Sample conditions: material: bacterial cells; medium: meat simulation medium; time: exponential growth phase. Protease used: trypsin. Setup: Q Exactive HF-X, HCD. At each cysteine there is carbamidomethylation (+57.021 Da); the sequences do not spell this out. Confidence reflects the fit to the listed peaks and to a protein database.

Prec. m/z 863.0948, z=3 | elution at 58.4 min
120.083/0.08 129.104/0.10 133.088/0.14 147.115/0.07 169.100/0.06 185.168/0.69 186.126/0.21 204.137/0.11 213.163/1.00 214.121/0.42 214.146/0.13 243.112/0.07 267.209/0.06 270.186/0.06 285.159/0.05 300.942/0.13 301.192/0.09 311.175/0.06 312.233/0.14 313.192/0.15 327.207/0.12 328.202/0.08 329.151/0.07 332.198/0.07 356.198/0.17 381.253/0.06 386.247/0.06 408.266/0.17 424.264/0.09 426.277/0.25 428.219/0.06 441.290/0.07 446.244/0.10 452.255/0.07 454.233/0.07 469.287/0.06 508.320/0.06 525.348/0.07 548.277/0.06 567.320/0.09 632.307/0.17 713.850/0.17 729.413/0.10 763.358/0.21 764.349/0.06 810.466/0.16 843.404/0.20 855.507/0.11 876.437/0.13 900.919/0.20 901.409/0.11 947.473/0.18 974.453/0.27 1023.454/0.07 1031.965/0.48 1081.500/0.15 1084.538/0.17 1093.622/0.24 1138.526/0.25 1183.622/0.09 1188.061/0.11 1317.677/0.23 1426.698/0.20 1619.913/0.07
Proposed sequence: VLVNVDFDCVGGEVHALMGENGAGK
How sure: firm
Mods: only the fixed ones | Molecular formula: C110H175N31O37S2 | Mass error: +16.2 ppm | Intensity explained: 71% | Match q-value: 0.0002 | Observed mass: 2586.263 Da | Order not fixed by the main ion series: V1-L2, C9-V10, G11-V14, G19-E20, G22-A23
Fragment assignments:
120.083/0.08[imm F] 129.104/0.10[y1-H2O] 133.088/0.14[?] 147.115/0.07[y1] 169.100/0.06[?] 185.168/0.69[a2] 186.126/0.21[y2-H2O] 204.137/0.11[y2] 213.163/1.00[b2] 214.121/0.42[int VN] 214.146/0.13[?] 243.112/0.07[int NGA] 267.209/0.06[?] 270.186/0.06[?] 285.159/0.05[?] 300.942/0.13[?] 301.192/0.09[?] 311.175/0.06[?] 312.233/0.14[b3] 313.192/0.15[int VNV] 327.207/0.12[int LVN] 328.202/0.08[?] 329.151/0.07[int NVD] 332.198/0.07[y4] 356.198/0.17[?] 381.253/0.06[?] 386.247/0.06[?] 408.266/0.17[b4-H2O] 424.264/0.09[?] 426.277/0.25[b4] 428.219/0.06[int VNVD] 441.290/0.07[?] 446.244/0.10[y5] 452.255/0.07[?] 454.233/0.07[?] 469.287/0.06[?] 508.320/0.06[b5-NH3] 525.348/0.07[b5] 548.277/0.06[?] 567.320/0.09[?] 632.307/0.17[y7] 713.850/0.17[y15^2] 729.413/0.10[?] 763.358/0.21[y8] 764.349/0.06[?] 810.466/0.16[?] 843.404/0.20[y17^2] 855.507/0.11[?] 876.437/0.13[y9] 900.919/0.20[y18^2] 901.409/0.11[?] 947.473/0.18[y10] 974.453/0.27[y19^2] 1023.454/0.07[y20-NH3^2] 1031.965/0.48[y20^2] 1081.500/0.15[y21^2] 1084.538/0.17[y11] 1093.622/0.24[?] 1138.526/0.25[y22^2] 1183.622/0.09[?] 1188.061/0.11[y23^2] 1317.677/0.23[?] 1426.698/0.20[y15] 1619.913/0.07[?]